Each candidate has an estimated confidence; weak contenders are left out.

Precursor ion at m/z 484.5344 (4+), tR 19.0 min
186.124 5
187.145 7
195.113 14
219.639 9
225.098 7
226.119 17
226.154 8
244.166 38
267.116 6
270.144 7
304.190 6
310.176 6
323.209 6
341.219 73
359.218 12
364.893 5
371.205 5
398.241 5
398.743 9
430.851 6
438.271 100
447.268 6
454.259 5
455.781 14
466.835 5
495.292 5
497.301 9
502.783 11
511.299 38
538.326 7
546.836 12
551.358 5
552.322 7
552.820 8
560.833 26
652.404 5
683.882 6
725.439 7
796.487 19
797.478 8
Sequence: (+57.02)-TKGRPKAPQVYTIPPPK
ID confidence: outside chance, 30%
Alternative assignments: TK(+57.02)GRPKAPQVYTIPPPK (outside chance, 25%); TKGRPK(+57.02)APQVYTIPPPK (outside chance, 20%); another sequence or form (outside chance, 25%)
Measured neutral mass: 1934.108 Da
Ions assigned for the leading candidate:
  438.27 y4
  341.22 y3
  244.17 y2
  511.30 b9++
  560.83 b10++
  796.49 b7
  226.12 PQ internal
  195.11 PP internal
  502.78 b9-NH3++
  219.64 y4++
  398.74 b7++
  226.15 y2-H2O
  552.82 b10-NH3++ M+1
  552.32 b10-NH3++
  270.14 b2-NH3
  725.44 b6
  683.88 b12-H2O++
  447.27 b8++
  323.21 y3-H2O
  652.40 y6
  186.12 KG internal
  551.36 y5

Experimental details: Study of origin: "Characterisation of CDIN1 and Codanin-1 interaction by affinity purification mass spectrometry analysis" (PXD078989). The material is from Homo sapiens. Sample details: strain: HUDEP-2. Digestion was done with trypsin. Instrument = Q Exactive; fragmentation = HCD.